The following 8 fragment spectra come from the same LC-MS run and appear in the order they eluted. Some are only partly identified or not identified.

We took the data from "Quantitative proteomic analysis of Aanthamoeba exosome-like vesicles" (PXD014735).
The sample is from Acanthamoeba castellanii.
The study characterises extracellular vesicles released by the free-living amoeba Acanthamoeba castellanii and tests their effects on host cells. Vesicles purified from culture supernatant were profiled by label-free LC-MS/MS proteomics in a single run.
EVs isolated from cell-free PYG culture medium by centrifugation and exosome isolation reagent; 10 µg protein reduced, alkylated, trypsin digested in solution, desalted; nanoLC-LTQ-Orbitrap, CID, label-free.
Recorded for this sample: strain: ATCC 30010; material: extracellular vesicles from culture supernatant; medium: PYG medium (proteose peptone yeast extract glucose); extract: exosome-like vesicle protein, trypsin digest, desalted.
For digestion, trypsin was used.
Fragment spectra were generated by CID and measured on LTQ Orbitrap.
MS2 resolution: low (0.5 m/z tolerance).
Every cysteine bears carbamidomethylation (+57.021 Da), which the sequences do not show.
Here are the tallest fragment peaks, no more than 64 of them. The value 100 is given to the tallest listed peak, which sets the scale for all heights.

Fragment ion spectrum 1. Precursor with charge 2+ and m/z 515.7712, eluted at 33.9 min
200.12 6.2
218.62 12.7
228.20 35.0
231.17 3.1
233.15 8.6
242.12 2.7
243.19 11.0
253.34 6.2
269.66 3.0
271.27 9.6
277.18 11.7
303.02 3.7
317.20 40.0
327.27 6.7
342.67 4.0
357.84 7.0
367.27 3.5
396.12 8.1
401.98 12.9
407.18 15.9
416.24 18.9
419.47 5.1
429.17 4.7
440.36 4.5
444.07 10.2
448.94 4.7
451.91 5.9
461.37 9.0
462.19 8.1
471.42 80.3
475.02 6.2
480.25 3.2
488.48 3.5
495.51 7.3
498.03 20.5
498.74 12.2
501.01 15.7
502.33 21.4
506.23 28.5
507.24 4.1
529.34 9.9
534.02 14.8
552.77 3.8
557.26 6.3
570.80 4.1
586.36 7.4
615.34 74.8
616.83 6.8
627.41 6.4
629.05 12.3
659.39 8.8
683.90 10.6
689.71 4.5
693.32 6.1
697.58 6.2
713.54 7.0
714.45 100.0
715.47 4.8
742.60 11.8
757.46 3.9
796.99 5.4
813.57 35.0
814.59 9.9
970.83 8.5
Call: AAQACLVVQA
Match confidence: 99%
Modifications: only the fixed ones | Explained intensity: 41% | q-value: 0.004 | Order not shown by the fragments: A1-Q3, A4-C5, Q9-A10
Explained peaks: 317.20 [y(3)], 416.24 [y(4)], 529.34 [y(5)], 271.27 [b(3)], 502.33 [b(5)], 615.34 [b(6)], 714.45 [b(7)], 813.57 [b(8)], 200.12 [y(2)-H2O], 253.34 [b(3)-H2O], 243.19 [a(3)], 715.47 [b(7) iso1], 814.59 [b(8) iso1]

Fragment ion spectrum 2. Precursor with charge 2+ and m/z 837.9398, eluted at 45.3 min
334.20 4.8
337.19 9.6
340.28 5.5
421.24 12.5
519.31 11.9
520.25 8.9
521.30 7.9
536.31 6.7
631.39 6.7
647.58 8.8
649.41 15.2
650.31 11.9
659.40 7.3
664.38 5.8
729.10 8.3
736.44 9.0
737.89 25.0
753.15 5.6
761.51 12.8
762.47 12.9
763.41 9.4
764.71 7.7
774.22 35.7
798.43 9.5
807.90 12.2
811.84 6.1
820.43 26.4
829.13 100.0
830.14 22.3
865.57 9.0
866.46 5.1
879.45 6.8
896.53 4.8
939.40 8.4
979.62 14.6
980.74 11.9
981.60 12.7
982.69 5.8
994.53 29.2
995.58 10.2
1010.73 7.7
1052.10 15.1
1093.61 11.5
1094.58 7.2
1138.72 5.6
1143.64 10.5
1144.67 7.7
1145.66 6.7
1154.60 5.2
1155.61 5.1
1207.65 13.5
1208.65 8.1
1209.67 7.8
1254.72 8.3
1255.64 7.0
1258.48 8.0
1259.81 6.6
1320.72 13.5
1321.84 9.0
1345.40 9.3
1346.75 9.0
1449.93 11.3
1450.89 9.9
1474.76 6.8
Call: KPELNVEETVDFVR
Match confidence: 99%
Modifications: none | Explained intensity: 44% | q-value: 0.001 | Order not shown by the fragments: P2-E3, T9-V10, F12-R14
Explained peaks: 421.24 [y(3)], 536.31 [y(4)], 736.44 [y(6)], 865.57 [y(7)], 994.53 [y(8)], 1093.61 [y(9)], 1207.65 [y(10)], 1320.72 [y(11)], 774.22 [y(13)++], 939.40 [b(8)], 1254.72 [b(11)], 519.31 [y(4)-NH3], 337.19 [b(3)-H2O], 664.38 [b(6)-NH3], 829.13 [parent-H2O++], 866.46 [y(7) iso1], 995.58 [y(8) iso1], 1094.58 [y(9) iso1], 1208.65 [y(10) iso1], 1255.64 [b(11) iso1], 1321.84 [y(11) iso1]

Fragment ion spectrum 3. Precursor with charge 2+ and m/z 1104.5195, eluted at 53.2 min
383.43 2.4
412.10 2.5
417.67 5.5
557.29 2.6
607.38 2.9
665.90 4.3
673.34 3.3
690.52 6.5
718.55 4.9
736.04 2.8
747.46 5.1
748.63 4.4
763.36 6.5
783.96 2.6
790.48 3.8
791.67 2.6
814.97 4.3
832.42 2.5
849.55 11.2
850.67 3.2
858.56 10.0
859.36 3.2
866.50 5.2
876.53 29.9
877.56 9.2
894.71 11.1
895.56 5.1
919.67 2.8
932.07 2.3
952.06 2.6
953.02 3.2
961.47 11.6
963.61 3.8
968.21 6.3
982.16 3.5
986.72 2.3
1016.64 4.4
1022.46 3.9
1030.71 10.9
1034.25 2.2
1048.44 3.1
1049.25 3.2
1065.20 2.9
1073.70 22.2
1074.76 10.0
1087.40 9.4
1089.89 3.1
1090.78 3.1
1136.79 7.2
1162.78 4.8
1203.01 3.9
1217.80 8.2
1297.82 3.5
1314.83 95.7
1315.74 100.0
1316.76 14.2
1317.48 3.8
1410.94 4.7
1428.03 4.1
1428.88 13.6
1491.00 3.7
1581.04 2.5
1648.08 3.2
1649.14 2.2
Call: TWGSEGYLPGSPGEASLTGWR
Match confidence: 90%
Modifications: none | Explained intensity: 45% | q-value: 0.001 | Order not shown by the fragments: T1-E5, G6-Y7, P12-G13, A15-R21
Explained peaks: 790.48 [y(7)], 919.67 [y(8)], 1073.70 [y(10)], 1217.80 [y(12)], 1314.83 [y(13)], 1428.03 [y(14)], 1648.08 [y(16)], 894.71 [b(8)], 1048.44 [b(10)], 1297.82 [y(13)-NH3], 1410.94 [y(14)-NH3], 763.36 [b(7)-H2O], 876.53 [b(8)-H2O], 1030.71 [b(10)-H2O], 866.50 [a(8)], 963.61 [a(9)], 877.56 [b(8)-H2O iso1], 895.56 [b(8) iso1], 1074.76 [y(10) iso1], 1649.14 [y(16) iso1]

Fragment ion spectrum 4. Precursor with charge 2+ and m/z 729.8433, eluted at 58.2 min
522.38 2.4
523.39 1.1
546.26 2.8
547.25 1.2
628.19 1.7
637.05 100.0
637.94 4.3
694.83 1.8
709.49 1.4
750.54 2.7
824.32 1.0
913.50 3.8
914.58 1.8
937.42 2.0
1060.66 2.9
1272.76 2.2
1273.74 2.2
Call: ADPDFYDIFIDK
Match confidence: 99%
Modifications: none | Explained intensity: 94% | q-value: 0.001 | Order not shown by the fragments: A1-D2, P3-D4, F9-K12
Explained peaks: 522.38 [y(4)], 750.54 [y(6)], 913.50 [y(7)], 1060.66 [y(8)], 1272.76 [y(10)], 637.05 [y(10)++], 546.26 [b(5)], 709.49 [b(6)], 824.32 [b(7)], 937.42 [b(8)], 523.39 [y(4) iso1], 547.25 [b(5) iso1], 914.58 [y(7) iso1], 1273.74 [y(10) iso1]

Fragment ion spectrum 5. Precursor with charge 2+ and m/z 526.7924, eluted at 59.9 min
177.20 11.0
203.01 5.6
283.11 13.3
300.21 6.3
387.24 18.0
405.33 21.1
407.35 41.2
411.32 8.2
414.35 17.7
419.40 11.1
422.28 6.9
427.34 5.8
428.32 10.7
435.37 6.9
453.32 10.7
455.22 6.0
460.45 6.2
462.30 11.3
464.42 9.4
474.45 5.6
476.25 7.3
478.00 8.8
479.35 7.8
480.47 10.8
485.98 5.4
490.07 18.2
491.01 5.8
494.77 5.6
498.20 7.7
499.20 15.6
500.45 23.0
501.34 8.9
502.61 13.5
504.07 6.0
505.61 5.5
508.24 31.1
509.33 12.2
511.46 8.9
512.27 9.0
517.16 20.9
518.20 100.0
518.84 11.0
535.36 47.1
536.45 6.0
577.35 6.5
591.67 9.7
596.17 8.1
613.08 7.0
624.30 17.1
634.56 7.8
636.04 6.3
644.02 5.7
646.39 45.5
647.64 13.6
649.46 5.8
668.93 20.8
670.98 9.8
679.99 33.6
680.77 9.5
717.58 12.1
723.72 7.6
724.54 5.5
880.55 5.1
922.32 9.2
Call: LSFAVQAGFI
Match confidence: 45%
Explained peaks: 407.35 [y(4)], 535.36 [y(5)], 634.56 [y(6)], 419.40 [b(4)], 646.39 [b(6)], 717.58 [b(7)], 500.45 [b(5)-H2O], 518.20 [parent-H2O++], 501.34 [b(5)-H2O iso1], 536.45 [y(5) iso1]

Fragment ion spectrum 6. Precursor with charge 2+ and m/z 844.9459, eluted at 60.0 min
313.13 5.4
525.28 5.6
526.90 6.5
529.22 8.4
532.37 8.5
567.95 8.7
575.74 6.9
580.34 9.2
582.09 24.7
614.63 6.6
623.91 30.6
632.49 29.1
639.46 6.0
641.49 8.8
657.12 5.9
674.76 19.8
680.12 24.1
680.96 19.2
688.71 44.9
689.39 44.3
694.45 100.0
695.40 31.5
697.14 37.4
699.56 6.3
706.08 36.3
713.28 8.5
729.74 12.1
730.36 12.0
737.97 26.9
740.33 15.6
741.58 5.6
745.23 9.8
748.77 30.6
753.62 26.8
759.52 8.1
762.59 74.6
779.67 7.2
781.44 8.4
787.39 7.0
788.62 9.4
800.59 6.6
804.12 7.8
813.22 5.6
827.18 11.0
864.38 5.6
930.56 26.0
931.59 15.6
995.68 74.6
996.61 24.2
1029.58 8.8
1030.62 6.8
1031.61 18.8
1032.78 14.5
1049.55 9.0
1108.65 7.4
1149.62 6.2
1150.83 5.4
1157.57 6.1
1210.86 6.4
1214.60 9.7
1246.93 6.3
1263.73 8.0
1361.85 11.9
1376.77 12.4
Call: ITIM[Oxidation]GGAVHVPGNLFF
Match confidence: 99%
Modifications: oxidation on M4 | Explained intensity: 47% | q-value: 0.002 | Order not shown by the fragments: G6-A7, H9-V10, P11-G12
Explained peaks: 313.13 [y(2)], 694.45 [y(6)], 930.56 [y(8)], 1029.58 [y(9)], 1157.57 [y(11)], 1214.60 [y(12)], 1361.85 [y(13)], 737.97 [y(14)++], 788.62 [y(15)++], 532.37 [b(5)], 759.52 [b(8)], 995.68 [b(10)], 1149.62 [b(12)], 1263.73 [b(13)], 1376.77 [b(14)], 762.59 [b(15)++], 580.34 [y(5)-NH3], 779.67 [y(15)-H2O++], 741.58 [b(8)-H2O], 632.49 [a(7) or b(13)++], 695.40 [y(6) iso1], 931.59 [y(8) iso1], 996.61 [b(10) iso1], 1030.62 [y(9) iso1]

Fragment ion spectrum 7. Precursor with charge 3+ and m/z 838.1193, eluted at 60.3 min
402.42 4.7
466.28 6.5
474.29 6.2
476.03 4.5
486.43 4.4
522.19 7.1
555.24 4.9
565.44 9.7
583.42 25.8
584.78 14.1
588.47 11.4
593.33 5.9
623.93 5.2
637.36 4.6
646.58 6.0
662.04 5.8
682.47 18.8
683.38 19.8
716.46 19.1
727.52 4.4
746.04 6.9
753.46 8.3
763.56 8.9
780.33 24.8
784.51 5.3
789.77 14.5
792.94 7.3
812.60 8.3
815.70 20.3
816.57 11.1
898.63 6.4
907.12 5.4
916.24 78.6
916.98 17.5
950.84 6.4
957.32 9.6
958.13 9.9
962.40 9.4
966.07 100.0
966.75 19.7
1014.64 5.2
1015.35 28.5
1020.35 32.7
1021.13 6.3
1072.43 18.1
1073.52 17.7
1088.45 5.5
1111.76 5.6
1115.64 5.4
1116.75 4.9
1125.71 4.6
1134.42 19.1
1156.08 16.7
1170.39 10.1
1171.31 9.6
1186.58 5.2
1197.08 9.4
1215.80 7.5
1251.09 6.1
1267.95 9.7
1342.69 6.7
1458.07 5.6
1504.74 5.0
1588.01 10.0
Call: SSPVLVVPTESGLVQGFVQNDLAR
Match confidence: 90%
Modifications: none | Explained intensity: 39% | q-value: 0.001 | Order not shown by the fragments: S1-L5, P8-L13, Q15-F17, D21-L22, A23-R24
Explained peaks: 474.29 [y(4)], 588.47 [y(5)], 716.46 [y(6)], 815.70 [y(7)], 623.93 [y(11)++], 916.24 [y(17)++], 1015.35 [y(19)++], 583.42 [b(6)], 682.47 [b(7)], 683.38 [b(14)++], 1020.35 [b(20)++], 1134.42 [b(22)++], 907.12 [y(17)-H2O++], 466.28 [b(5)-H2O], 565.44 [b(6)-H2O], 816.57 [y(7) iso1]

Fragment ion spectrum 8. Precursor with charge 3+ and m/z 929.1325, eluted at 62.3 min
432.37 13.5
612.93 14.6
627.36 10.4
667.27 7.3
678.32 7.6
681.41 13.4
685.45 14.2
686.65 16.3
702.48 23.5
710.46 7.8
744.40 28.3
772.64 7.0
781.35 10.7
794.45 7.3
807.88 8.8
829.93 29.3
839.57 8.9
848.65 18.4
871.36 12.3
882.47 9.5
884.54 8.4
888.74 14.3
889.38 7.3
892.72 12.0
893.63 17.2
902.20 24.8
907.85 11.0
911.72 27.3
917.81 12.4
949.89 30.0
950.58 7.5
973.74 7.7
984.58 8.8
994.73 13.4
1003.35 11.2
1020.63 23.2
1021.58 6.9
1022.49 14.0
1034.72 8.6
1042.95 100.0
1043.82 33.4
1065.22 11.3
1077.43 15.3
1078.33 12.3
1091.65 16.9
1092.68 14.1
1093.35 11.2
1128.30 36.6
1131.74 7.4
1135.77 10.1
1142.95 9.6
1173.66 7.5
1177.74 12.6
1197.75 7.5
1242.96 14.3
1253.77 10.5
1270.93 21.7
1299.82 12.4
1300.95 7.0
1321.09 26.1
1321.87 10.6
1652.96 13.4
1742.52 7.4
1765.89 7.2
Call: SNDGQTVWLQLGPQGIAAMDAVTGEVK
Match confidence: 90%
Modifications: none | Explained intensity: 35% | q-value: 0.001 | Order not shown by the fragments: S1-Q5, T6-V7, L9-L11, P13-I16, A18-T23, G24-E25, V26-K27
Explained peaks: 432.37 [y(4)], 1020.63 [y(10)], 1091.65 [y(11)], 772.64 [y(16)++], 949.89 [y(19)++], 1042.95 [y(20)++], 1142.95 [y(22)++], 702.48 [b(7)], 1299.82 [b(12)], 1765.89 [b(17)], 1177.74 [b(23)++], 1270.93 [b(25)++], 973.74 [a(9)], 685.45 [b(7)-NH3 or y(7)-H2O], 984.58 [b(9)-NH3 or b(19)++], 1021.58 [y(10) iso1], 1092.68 [y(11) iso1], 1300.95 [b(12) iso1]